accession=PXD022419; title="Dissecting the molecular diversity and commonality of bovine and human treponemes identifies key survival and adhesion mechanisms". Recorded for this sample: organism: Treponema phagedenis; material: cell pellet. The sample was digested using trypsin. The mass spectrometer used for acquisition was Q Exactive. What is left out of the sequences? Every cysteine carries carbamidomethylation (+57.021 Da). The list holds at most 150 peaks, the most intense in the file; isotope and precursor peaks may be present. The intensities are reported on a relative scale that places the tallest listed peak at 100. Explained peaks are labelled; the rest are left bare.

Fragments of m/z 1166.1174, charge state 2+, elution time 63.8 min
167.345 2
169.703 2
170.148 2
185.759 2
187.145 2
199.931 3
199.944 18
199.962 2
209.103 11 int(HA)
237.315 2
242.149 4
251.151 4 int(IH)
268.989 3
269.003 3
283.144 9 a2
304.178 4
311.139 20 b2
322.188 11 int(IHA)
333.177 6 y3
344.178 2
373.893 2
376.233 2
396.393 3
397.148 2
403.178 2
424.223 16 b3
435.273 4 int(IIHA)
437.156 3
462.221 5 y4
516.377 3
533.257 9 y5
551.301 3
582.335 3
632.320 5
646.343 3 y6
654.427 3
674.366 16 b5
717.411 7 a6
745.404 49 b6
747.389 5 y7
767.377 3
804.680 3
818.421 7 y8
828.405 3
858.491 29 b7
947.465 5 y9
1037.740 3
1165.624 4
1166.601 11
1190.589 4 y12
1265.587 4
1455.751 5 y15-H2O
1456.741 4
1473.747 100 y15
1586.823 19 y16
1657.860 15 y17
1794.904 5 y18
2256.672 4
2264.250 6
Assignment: FYIIHALPVSGSVEATLAEGEK (0.99)
Formula: C107H167N25O33 | Precursor error: +1.9 ppm | Explained intensity: 74% | Protein match: Phospho-sugar mutase (pgcA, A0A0B7H150) | Observed mass: 2330.220 Da